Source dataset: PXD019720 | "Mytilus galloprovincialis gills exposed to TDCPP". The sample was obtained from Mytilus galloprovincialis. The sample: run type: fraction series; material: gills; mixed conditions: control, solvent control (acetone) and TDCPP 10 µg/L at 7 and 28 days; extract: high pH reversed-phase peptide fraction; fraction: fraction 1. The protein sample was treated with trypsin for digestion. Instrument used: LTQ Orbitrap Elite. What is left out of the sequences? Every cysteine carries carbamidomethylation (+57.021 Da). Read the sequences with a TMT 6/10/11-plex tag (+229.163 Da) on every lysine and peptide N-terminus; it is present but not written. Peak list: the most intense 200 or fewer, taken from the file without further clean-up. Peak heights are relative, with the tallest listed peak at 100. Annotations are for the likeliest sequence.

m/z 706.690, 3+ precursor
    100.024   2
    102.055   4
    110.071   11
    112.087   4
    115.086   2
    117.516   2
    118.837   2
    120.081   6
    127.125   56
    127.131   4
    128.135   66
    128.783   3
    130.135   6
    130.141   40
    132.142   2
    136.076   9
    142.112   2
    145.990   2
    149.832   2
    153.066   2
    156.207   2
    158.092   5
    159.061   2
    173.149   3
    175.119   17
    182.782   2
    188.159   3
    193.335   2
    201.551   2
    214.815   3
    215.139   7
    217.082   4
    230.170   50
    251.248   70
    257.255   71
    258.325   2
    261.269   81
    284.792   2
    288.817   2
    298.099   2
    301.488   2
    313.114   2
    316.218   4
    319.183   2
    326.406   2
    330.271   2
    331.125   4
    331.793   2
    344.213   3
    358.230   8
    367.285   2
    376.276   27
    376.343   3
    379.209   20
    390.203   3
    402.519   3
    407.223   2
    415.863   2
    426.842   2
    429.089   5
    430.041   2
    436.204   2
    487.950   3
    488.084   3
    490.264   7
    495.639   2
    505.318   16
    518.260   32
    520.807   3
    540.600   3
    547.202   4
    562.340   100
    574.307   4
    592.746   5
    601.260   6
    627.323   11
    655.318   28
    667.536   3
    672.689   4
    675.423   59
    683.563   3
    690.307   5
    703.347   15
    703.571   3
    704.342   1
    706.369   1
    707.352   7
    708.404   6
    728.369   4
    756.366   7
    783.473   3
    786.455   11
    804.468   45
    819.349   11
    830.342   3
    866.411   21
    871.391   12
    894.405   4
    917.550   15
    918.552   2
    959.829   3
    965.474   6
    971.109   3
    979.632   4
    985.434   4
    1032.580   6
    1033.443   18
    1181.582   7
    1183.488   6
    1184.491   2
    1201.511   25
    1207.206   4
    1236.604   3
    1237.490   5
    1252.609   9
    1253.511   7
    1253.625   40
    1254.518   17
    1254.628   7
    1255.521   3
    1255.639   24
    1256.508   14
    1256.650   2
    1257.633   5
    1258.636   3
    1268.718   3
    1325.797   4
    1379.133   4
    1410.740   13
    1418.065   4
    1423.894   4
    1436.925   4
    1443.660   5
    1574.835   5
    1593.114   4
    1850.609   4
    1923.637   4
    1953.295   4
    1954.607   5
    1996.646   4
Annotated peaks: 376.276 = y_1 +K, 505.318 = y_2 +E, 562.340 = y_3 +G, 675.423 = y_4 +I, 804.468 = y_5 +E, 917.550 = y_6 +I, 1032.580 = y_7 +D, 358.230 = b_1 +Q, 518.260 = b_2 +C, 655.318 = b_3 +H, 756.366 = b_4 +T, 871.391 = b_5 +D, 436.204 = b_5^2, 985.434 = b_6 +N, 1201.511 = b_8 +TD, 601.260 = b_8^2, 786.455 = y_5-H2O, 592.746 = b_8-NH3^2, 490.264 = a_2, 627.323 = a_3, 728.369 = a_4, 313.114 = internal TDN-H2O, 331.125 = internal TDN, 102.055 = imm(E), 110.071 = imm(H), 230.170 = tag ion, 127.125 = tag reporter, 127.131 = tag reporter, 128.135 = tag reporter, 130.135 = tag reporter, 130.141 = tag reporter, 918.552 = y_6 isotope
Putative peptide: QCHTDNTDIEIGEK, 99%
Modifications: only the fixed ones | Molecular formula: C82[13C]8H146N22[15N]2O32S | Intensity explained: 47% | Bonds covered: 13 of 13 | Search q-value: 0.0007 | Protein: Nucleolin (MGAL_10B010794, A0A8B6CDF0) | Taxon: Mytilus galloprovincialis | Observed mass: 2117.048 Da